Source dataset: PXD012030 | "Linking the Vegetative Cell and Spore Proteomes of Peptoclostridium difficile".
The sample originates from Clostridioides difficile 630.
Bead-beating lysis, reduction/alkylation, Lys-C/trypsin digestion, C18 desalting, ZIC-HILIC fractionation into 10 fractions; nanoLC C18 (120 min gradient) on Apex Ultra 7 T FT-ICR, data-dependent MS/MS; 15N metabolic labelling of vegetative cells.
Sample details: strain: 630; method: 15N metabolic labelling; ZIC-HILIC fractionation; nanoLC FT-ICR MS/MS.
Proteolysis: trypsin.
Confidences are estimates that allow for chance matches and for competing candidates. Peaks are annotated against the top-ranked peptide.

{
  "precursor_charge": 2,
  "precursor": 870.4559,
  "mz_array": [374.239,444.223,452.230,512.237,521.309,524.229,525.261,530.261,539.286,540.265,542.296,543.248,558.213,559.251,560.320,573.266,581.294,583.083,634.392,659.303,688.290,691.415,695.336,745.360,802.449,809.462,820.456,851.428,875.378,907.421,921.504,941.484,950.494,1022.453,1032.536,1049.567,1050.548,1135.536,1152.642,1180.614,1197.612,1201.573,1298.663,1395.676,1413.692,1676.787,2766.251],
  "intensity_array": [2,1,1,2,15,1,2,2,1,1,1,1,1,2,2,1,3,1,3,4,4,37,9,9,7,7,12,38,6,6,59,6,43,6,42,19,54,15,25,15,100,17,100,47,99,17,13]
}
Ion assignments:
ion	m/z
y3 +LNK	374.239
y4 +F	521.309
y5 +L	634.392
y6 +G	691.415
y7 +E	820.456
y8 +T	921.504
y9 +E	1050.548
y10 +F	1197.612
y11 +T	1298.663
y12 +D	1413.692
y7-H2O	802.449
y9-H2O	1032.536
y12-H2O	1395.676
b12-H2O	1201.573
First choice: AAALDTFETEGLFLNK
Confidence: 90%
Not ruled out: none
Cleavages seen: 10 of 15
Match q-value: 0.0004